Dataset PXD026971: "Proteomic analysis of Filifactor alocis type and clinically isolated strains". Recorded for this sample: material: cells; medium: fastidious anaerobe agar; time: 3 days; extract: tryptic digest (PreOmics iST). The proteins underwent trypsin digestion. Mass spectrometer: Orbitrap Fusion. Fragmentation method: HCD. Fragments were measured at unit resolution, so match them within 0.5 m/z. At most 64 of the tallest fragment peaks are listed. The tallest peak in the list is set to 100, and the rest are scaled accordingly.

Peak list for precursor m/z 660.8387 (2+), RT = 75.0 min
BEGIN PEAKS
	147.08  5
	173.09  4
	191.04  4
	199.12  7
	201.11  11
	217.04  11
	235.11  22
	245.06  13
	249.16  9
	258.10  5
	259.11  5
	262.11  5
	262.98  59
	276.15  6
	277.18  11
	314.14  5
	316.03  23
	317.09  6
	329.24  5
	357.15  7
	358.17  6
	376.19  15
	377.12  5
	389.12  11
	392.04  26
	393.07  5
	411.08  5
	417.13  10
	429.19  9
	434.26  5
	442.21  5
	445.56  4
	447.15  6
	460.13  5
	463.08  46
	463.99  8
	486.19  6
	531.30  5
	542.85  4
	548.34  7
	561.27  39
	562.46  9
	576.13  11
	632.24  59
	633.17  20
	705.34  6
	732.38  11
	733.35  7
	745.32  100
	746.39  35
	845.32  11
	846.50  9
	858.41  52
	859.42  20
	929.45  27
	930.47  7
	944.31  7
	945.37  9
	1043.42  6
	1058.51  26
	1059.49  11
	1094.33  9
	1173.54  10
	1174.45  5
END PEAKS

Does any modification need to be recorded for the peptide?
Modifications to report: none.

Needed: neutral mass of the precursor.
Using (m/z − 1.00728) × 2, the mass is 1319.663 Da.

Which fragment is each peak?
147.08 y1 +K | 276.15 y2 +E | 389.12 y3 +L | 561.27 y5 +GD | 632.24 y6 +A | 745.32 y7 +L | 858.41 y8 +I | 929.45 y9 +A | 1058.51 y10 +E | 1173.54 y11 +D | 262.98 b2 +FD | 392.04 b3 +E | 463.08 b4 +A | 576.13 b5 +I | 1174.45 b11 | 258.10 y2-H2O | 486.19 y4-H2O | 245.06 b2-H2O | 235.11 a2 | 548.34 a5 | 393.07 b3 13C | 463.99 b4 13C | 562.46 y5 13C | 633.17 y6 13C | 746.39 y7 13C | 859.42 y8 13C | 930.47 y9 13C | 1059.49 y10 13C

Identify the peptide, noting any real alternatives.
FDEAILAGDLEK
Confidence in the match: firm, 99%

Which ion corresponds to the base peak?
m/z 745.32 is due to y7, that is, the last 7 residues (LAGDLEK), charge 1+.

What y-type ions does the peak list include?
y1, y2, y3, y5, y6, y7, y8, y9, y10 and y11.

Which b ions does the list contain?
b2, b3, b4, b5 and b11.

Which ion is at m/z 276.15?
mz=276.15; ion=y2; description=the last 2 residues (EK), charge 1+